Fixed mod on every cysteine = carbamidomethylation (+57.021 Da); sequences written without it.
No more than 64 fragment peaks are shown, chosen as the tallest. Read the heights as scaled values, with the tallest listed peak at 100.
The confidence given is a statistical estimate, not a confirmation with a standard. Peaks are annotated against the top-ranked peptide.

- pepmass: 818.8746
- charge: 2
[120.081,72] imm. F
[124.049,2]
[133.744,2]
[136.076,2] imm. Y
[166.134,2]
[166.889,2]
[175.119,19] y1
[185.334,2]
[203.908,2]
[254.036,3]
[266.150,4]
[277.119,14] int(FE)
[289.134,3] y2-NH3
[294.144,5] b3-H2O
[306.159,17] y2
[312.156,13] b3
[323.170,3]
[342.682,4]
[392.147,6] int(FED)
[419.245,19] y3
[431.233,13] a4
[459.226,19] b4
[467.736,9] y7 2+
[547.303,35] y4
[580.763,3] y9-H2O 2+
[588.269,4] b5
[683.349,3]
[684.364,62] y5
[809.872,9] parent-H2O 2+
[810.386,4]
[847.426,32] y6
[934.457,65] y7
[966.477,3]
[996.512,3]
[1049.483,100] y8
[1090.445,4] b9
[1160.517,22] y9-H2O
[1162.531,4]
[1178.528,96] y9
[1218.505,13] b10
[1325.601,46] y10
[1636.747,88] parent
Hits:
  (pyro)-QSLFEDSYHQIMR, 99%
Calculated mass: 1635.7351 Da | Error: -0.3 ppm | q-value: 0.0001 | Order not fixed by the main ion series: Q1-L3

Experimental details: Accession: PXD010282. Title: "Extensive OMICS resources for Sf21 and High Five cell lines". The study covers Spodoptera frugiperda and Trichoplusia ni. Sample conditions: strain: High Five; material: cells; extract: tryptic peptides, high pH reversed-phase prefractionated; method: MaxQuant Andromeda peak list, HCD FTMS. Peptides were generated by digestion with trypsin. Fragment m/z values are singly charged equivalents where a charge could be assigned, and as recorded otherwise.